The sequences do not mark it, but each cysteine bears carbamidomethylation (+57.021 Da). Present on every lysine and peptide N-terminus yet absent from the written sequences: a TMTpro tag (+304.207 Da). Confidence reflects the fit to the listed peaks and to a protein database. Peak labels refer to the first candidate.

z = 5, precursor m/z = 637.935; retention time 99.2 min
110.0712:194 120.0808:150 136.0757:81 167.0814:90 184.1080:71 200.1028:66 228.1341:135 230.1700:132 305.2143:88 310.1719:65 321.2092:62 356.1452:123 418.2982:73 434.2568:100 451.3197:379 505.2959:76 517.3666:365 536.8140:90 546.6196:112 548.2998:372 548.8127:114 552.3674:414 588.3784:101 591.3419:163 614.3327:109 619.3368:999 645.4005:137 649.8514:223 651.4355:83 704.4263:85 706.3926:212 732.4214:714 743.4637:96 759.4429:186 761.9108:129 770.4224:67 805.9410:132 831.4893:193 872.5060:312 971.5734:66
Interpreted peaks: y1 = 451.3197 | y2 = 588.3784 | y3 = 645.4005 | y4 = 759.4429 | y6²⁺ = 505.2959 | y7²⁺ = 548.8127 | y8²⁺ = 614.3327 | y9²⁺ = 649.8514 | y10²⁺ = 706.3926 | y11²⁺ = 770.4224 | y12²⁺ = 805.9410 | b1 = 434.2568 | b2 = 548.2998 | b3 = 619.3368 | b4 = 732.4214 | b5 = 831.4893 | y11-NH3²⁺ = 761.9108 | a3 = 591.3419 | a4 = 704.4263 | int QA = 200.1028 | int VQ = 228.1341 | Imm-H = 110.0712 | whole tag = 305.2143
Plausible peptides:
* ENALVQMADGNQAQLAMSHLNGHK	0.99
Formula: C122[13C]14H223N37[15N]4O42S2
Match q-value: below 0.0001
Source protein: Polypyrimidine tract-binding protein 1 (PTBP1, P26599)
Protein positions: 401-424
Protein's organism: Homo sapiens
Neutral mass: 3184.639 Da
Stretches of unproven order: Q6-Q12, H19-L20

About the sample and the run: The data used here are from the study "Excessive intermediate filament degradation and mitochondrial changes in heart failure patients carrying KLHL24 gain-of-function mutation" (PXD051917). The sample comes from Homo sapiens. The proteins underwent trypsin digestion. Acquired on Orbitrap Exploris 480 with HCD.